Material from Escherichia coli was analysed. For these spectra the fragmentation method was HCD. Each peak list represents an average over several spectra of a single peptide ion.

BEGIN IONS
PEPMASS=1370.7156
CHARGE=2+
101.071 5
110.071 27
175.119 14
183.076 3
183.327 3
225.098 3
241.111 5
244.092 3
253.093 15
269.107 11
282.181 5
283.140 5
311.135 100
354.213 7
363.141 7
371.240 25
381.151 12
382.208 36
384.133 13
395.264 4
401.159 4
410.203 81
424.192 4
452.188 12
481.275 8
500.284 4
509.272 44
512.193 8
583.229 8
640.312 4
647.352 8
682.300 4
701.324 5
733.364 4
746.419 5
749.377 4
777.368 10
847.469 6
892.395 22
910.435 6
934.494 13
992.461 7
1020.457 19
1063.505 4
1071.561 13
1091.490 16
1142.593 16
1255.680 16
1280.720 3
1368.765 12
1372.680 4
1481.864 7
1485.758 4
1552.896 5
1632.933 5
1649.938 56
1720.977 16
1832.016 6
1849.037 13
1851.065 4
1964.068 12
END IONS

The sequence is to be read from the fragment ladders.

Precursor m/z = 1370.7156, charge = 2+, neutral mass = 2739.417 Da.

y ladder (C-terminus first), start = water + proton (19.018):
y1 175.119: +156.101 = R
y3 371.240: +196.121 = a gap that may be P + V (this step gives no order)
y4 500.284: +129.044 = E
y5 647.352: +147.068 = F
y6 746.419: +99.067 = V
y7 847.469: +101.050 = T
y8 934.494: +87.025 = S
y9 1071.561: +137.067 = H
y10 1142.593: +71.032 = A
y11 1255.680: +113.087 = L/I
y12 1368.765: +113.085 = L/I
y13 1481.864: +113.099 = L/I
y14 1552.896: +71.032 = A
y15 1649.938: +97.042 = P
y16 1720.977: +71.039 = A
y17 1849.037: +128.060 = Q
y18 1964.068: +115.031 = D
From: last y ion; to: whole peptide (MH+); difference: 776.36 = a gap (residues unknown)

b-ion ladder, read starting at the N-terminus, from a single proton (1.007):
b? 183.076: +182.069 = a gap (residues unknown)
b? 311.135: +128.059 = Q
b? 410.203: +99.068 = V
b? 509.272: +99.069 = V
b? 640.312: +131.040 = M
b? 777.368: +137.056 = H
b? 892.395: +115.027 = D
b? 1020.457: +128.062 = Q
b? 1091.490: +71.033 = A
b? 1372.680: +281.190 = a gap (residues unknown)
b? 1485.758: +113.078 = L/I

What the steps support is [gap 182.069]QVVMHDQAPALLLAHSTVFE[gap 196.121]R; they leave the rest open. Leu and Ile weigh the same, so both are written L.

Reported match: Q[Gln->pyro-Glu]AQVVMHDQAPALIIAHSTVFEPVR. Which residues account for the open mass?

The gap of 182.069 is Q[Gln->pyro-Glu]A, calculated 182.069.
The gap of 196.121 is PV, calculated 196.121.
The whole peptide comes to 2739.417 Da, against 2739.417 measured.

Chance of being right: 99%
Ions assigned: 101.071 = imm Q, 110.071 = imm H, 175.119 = y(1)+, 183.076 = b(2)+, 225.098 = int. HS, 241.111 = int. MH-CO, 244.092 = int. DQ, 253.093 = int. HD, 269.107 = int. MH, 282.181 = int. PAL, 283.140 = a(3)+, 311.135 = b(3)+, 354.213 = y(3)-NH3+, 371.240 = y(3)+, 381.151 = int. HDQ, 382.208 = a(4)+, 384.133 = int. MHD, 395.264 = int. PALI, 410.203 = b(4)+, 452.188 = int. HDQA, 481.275 = a(5)+, 500.284 = y(4)+, 509.272 = b(5)+, 512.193 = int. MHDQ, 640.312 = b(6)+, 647.352 = y(5)+, 746.419 = y(6)+, 749.377 = a(7)+, 777.368 = b(7)+, 847.469 = y(7)+, 892.395 = b(8)+, 934.494 = y(8)+, 992.461 = a(9)+, 1020.457 = b(9)+, 1063.505 = a(10)+, 1071.561 = y(9)+, 1091.490 = b(10)+, 1142.593 = y(10)+, 1255.680 = y(11)+, 1368.765 = y(12)+, 1372.680 = b(13)+, 1481.864 = y(13)+, 1485.758 = b(14)+, 1552.896 = y(14)+, 1649.938 = y(15)+, 1720.977 = y(16)+, 1832.016 = y(17)-NH3+, 1849.037 = y(17)+, 1964.068 = y(18)+